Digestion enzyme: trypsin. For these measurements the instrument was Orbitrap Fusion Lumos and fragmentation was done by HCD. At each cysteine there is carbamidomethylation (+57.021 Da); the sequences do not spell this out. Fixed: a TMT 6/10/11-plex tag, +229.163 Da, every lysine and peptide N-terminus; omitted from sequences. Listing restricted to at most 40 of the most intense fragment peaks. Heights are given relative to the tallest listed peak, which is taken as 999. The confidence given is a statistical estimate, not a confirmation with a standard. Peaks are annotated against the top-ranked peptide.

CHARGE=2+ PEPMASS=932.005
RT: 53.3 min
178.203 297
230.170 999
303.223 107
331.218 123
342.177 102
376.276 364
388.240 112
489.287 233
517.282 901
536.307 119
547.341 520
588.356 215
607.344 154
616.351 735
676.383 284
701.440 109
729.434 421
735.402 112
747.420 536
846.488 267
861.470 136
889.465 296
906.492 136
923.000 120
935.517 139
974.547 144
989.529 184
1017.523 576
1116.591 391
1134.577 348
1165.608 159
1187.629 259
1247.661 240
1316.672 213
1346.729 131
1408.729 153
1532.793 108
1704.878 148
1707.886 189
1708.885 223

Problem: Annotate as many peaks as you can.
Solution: 230.170 cleaved tag, 517.282 b3, 616.351 b4, 1017.523 b7, 747.420 y5, 547.341 y3, 729.434 b5, 1116.591 b8, 376.276 y1, 1134.577 y8, 889.465 b6, 676.383 y4, 846.488 y6, 1187.629 b9, 1247.661 y9, 489.287 a3, 588.356 a4, 1316.672 b10, 989.529 a7, 974.547 y7, 861.470 a6, 1346.729 y10, 331.218 b1, 923.000 precursor-18^2, 388.240 b2, 701.440 a5, 1532.793 y12, 303.223 a1

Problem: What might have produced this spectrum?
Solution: TGEVICQVAEGNK (confidence 0.99)